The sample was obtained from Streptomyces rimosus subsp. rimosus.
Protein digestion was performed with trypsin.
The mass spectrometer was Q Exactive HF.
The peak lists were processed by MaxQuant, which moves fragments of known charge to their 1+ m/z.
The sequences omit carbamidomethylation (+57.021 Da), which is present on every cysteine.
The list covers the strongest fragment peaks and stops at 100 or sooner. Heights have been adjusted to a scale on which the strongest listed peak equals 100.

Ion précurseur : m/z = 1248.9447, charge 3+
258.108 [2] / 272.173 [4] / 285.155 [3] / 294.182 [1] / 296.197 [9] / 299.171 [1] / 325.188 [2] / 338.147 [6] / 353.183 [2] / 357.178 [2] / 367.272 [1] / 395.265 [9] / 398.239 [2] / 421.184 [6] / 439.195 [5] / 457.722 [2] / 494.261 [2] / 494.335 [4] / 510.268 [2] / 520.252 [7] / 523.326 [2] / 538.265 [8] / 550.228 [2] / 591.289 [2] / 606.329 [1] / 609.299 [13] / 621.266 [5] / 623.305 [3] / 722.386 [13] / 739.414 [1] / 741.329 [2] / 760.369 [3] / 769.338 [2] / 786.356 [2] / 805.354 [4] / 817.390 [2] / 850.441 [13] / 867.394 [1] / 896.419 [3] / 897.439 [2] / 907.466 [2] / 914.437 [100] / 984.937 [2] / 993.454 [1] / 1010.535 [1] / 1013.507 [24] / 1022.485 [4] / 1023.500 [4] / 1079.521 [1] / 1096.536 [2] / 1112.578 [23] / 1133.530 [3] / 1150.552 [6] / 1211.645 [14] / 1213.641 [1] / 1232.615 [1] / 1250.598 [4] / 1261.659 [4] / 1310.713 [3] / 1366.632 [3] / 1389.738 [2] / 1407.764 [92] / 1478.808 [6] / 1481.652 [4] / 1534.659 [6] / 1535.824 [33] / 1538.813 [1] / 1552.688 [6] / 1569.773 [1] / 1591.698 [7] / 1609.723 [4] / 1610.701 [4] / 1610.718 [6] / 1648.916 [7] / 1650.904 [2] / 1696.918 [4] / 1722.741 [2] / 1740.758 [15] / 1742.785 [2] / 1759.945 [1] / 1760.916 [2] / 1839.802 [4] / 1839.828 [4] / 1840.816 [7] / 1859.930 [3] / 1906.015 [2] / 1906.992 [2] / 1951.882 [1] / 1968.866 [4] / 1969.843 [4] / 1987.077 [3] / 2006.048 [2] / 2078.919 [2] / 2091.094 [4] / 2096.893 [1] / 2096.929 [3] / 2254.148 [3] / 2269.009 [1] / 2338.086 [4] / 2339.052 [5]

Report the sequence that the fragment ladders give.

The neutral mass is 3743.812 Da for the 3+ precursor at m/z 1248.9447.

Take water plus a proton (19.018) as the start and read the y series from the C-terminus:
y2 294.182: +275.164 = a gap (could be F + K, in either order)
y4 494.261: +200.079 = a gap (could be A + E, in either order)
y5 623.305: +129.044 = E
y6 760.369: +137.064 = H
y7 817.390: +57.021 = G
y8 914.437: +97.047 = P
y9 1013.507: +99.070 = V
y10 1112.578: +99.071 = V
y11 1211.645: +99.067 = V
y12 1310.713: +99.068 = V
y13 1407.764: +97.051 = P
y14 1478.808: +71.044 = A
y15 1535.824: +57.016 = G
y16 1648.916: +113.092 = L/I
y18 1906.015: +257.099 = a gap (could be A + W, or C(+57.02) + P, or E + Q, in either order)
Difference between MH+ and the last y ion: 1838.80 = an unassigned stretch

From the N-terminus, the b series, with one proton (1.007) as its origin:
b 338.147: +337.140 = an unassigned stretch
b 439.195: +101.048 = T
b 538.265: +99.070 = V
b 609.299: +71.034 = A
b 722.386: +113.087 = L/I
b 850.441: +128.055 = Q
b 907.466: +57.025 = G
b 1022.485: +115.019 = D
b 1079.521: +57.036 = G
b 1150.552: +71.031 = A
b 1366.632: +216.080 = a gap (could be D + T, or E + S, in either order)
b 1481.652: +115.020 = D
b 1552.688: +71.036 = A
b 1609.723: +57.035 = G
b 1740.758: +131.035 = M
b 1839.828: +99.070 = V
b 1968.866: +129.038 = E
b 2096.929: +128.063 = Q
b 2338.086: +241.157 = a gap (could be L/I + Q, in either order)

The steps fix <gap 337.140>TVALQGDGA<gap 216.080>DAGMVEQLGAPVVVVPGHE<gap 200.079><gap 275.164>, where a mass stands for residues that they leave open. I and L are not distinguished.

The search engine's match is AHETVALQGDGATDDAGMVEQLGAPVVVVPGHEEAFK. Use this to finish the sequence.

AHE accounts for the 337.140 gap (calc. 337.139).
TD accounts for the 216.080 gap (calc. 216.075).
EA accounts for the 200.079 gap (calc. 200.080).
FK accounts for the 275.164 gap (calc. 275.163).
Calculated mass 3743.810 Da; observed 3743.812 Da.

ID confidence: 99%
Interpreted peaks: y2 +FK 294.182, y4 +EA 494.261, y5 +E 623.305, y6 +H 760.369, y7 +G 817.390, y8 +P 914.437, y8²⁺ 457.722, y9 +V 1013.507, y10 +V 1112.578, y11 +V 1211.645, y11²⁺ 606.329, y12 +V 1310.713, y13 +P 1407.764, y14 +A 1478.808, y15 +G 1535.824, y16 +L 1648.916, y18 +EQ 1906.015, b3 +AHE 338.147, b4 +T 439.195, b5 +V 538.265, b6 +A 609.299, b7 +L 722.386, b8 +Q 850.441, b9 +G 907.466, b10 +D 1022.485, b11 +G 1079.521, b12 +A 1150.552, b14 +TD 1366.632, b15 +D 1481.652, b15²⁺ 741.329, b16 +A 1552.688, b17 +G 1609.723, b17²⁺ 805.354, b18 +M 1740.758, b19 +V 1839.828, b20 +E 1968.866, b20²⁺ 984.937, b21 +Q 2096.929, b24 +LGA 2338.086, y8-H2O 896.419, y13-H2O 1389.738, y17-NH3 1759.945, y19-H2O 1987.077, b4-H2O 421.184, b5-H2O 520.252, b6-H2O 591.289, b12-NH3 1133.530, b17-H2O 1591.698, b18-H2O 1722.741, b21-H2O 2078.919, a5 510.268, int EQ 258.108, int PVV 296.197, int LQG 299.171, int GAPV 325.188, int VEQ 357.178, int PVVV 395.265, int PVVVV 494.335, int PGHEE 550.228, int PGHEEA 621.266, b17 iso1 1610.718, b19 iso1 1840.816